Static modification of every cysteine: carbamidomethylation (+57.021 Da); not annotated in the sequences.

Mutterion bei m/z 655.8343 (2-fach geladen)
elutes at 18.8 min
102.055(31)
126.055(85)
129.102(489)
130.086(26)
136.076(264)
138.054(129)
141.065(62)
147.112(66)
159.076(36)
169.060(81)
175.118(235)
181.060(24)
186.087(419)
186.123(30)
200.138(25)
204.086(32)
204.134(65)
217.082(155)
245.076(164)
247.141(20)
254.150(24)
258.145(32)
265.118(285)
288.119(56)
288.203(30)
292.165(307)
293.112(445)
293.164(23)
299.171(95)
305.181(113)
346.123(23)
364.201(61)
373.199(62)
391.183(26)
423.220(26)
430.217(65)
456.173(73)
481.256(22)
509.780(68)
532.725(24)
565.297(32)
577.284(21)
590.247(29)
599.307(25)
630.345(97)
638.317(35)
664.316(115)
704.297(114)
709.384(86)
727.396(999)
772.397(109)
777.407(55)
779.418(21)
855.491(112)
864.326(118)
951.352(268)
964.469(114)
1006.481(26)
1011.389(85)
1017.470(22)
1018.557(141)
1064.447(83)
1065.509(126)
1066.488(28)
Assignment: YEYKPPVETGK
Posterior probability: 0.99
Monoisotopic mass: 1309.6554 Da
Matched intensity: 57%
Observed mass: 1309.654 Da
Fragment annotation: 147.112 (y1), 204.134 (y2), 305.181 (y3), 630.345 (y6), 727.396 (y7), 364.201 (y7^2+), 855.491 (y8), 1018.557 (y9), 509.780 (y9^2+), 293.112 (b2), 456.173 (b3), 1006.481 (b8), 129.102 (y1-H2O), 130.086 (y1-NH3), 186.123 (y2-H2O), 258.145 (y5-H2O^2+), 709.384 (y7-H2O), 565.297 (y10-H2O^2+), 430.217 (b7-H2O^2+), 265.118 (a2), 141.065 (int. TG-H2O), 159.076 (int. TG), 288.119 (int. ETG), 292.165 (int. YK), 423.220 (int. PPVE), 102.055 (imm(E)), 136.076 (imm(Y))

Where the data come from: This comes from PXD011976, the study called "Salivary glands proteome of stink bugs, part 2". Species: Nezara viridula. Digest: trypsin. The mass spectrometer used for acquisition was Q Exactive Plus.